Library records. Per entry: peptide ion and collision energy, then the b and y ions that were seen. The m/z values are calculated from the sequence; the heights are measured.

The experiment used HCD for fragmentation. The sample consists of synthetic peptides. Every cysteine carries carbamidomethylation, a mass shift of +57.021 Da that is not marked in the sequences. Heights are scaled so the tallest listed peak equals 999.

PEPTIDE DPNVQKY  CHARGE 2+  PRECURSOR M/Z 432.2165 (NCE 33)
182.081=939 y1+
213.087=410 b2+
310.176=999 y2+
327.130=440 b3+
374.703=470 y6++
426.198=270 b4+
438.235=250 y3+
537.303=140 y4+
554.257=80 b5+
651.346=430 y5+
748.399=60 y6+

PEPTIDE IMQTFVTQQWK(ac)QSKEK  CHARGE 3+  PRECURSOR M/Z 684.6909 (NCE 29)
147.113=280 y1+
245.132=729 b2+
276.155=260 y2+
373.190=200 b3+
404.250=140 y3+
491.282=400 y4+
552.296=50 y8++
619.341=350 y5+
621.307=50 b5+
666.849=629 y10++
716.383=579 y11++
781.395=70 b12++
789.446=390 y6+
789.917=759 y12++
840.441=999 y13++
904.471=759 y14++
953.480=70 b15++
969.991=360 y15++
975.526=500 y7+
1103.584=370 y8+
1231.643=180 y9+
1332.691=340 y10+
1431.759=130 y11+
1433.725=60 b11+

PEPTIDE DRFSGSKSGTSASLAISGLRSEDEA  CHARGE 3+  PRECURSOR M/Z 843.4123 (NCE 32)
272.135=90 b2+
419.204=70 b3+
433.212=50 b8++
506.236=100 b4+
512.246=70 b10++
538.765=60 y10++
555.762=60 b11++
563.257=60 b5+
591.281=100 b12++
634.797=150 b13++
650.289=260 b6+
691.339=150 b14++
706.300=110 y6+
726.857=290 b15++
778.384=190 b7+
783.400=110 b16++
819.384=80 y7+
865.416=80 b8+
876.406=460 y8+
922.438=60 b9+
963.438=999 y9+
1076.522=669 y10+
1147.559=649 y11+
1155.570=70 b23++
1220.091=50 b24++
1260.643=150 y12+
1347.675=140 y13+

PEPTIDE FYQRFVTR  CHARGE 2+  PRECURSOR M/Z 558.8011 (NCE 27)
175.119=999 y1+
276.167=150 y2+
311.139=250 b2+
339.706=60 y5++
375.235=110 y3+
403.735=80 y6++
439.198=90 b3+
485.267=60 y7++
522.303=450 y4+
595.299=200 b4+
678.405=60 y5+
742.367=80 b5+
841.436=350 b6+
942.483=749 b7+

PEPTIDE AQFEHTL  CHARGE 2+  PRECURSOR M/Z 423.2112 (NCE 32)
132.102=84 y1+
200.103=951 b2+
233.150=277 y2+
323.663=36 y5++
347.171=96 b3+
370.208=999 y3+
499.251=289 y4+
646.320=746 y5+
774.378=36 y6+

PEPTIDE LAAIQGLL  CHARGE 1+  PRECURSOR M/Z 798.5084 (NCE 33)
132.102=60 y1+
185.128=380 b2+
245.186=60 y2+
256.166=999 b3+
369.250=240 b4+
430.266=210 y4+
497.308=80 b5+
543.350=30 y5+
554.330=250 b6+
667.414=70 b7+

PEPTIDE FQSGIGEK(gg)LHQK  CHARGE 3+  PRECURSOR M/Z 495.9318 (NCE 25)
147.113=40 y1+
275.171=30 y2+
276.134=180 b2+
363.166=10 b3+
412.230=40 y3+
477.262=110 y7++
525.314=30 y4+
533.804=30 y8++
562.315=110 y9++
605.831=999 y10++
669.860=120 y11++
767.452=30 y5+
896.495=10 y6+
953.516=60 y7+

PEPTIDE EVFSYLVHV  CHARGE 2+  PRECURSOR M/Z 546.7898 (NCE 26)
118.086=30 y1+
229.118=390 b2+
255.145=569 y2+
315.684=20 y5++
354.214=260 y3+
376.187=30 b3+
432.734=320 y7++
463.219=20 b4+
467.298=420 y4+
630.361=569 y5+
717.393=919 y6+
864.461=999 y7+
963.530=20 y8+

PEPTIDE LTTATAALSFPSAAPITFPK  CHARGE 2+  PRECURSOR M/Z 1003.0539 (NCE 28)
215.139=20 b2+
244.166=110 y2+
387.224=30 b4+
391.234=40 y3+
488.271=20 b5+
492.282=60 y4+
559.309=60 b6+
630.346=130 b7+
702.419=230 y6+
743.430=60 b8+
773.456=70 y7+
830.462=30 b9+
844.493=30 y8+
931.525=40 y9+
977.530=20 b10+
1028.578=999 y10+
1175.646=320 y11+
1262.678=490 y12+
1375.762=210 y13+
1446.799=130 y14+
1517.836=60 y15+
1618.884=30 y16+

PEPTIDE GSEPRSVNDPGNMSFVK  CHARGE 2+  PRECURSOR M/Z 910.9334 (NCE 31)
147.113=130 y1+
246.181=130 y2+
393.250=90 y3+
480.282=100 y4+
527.257=20 b5+
605.776=40 b12++
611.322=50 y5+
671.296=60 b13++
713.358=20 b7+
714.812=50 b14++
774.385=230 y14++
788.346=20 b15++
827.401=20 b8+
879.439=699 y8+
942.428=999 b9+
1096.502=20 b11+
1108.509=20 y10+
1210.545=50 b12+
1428.617=10 b14+
1575.686=20 b15+
1674.754=10 b16+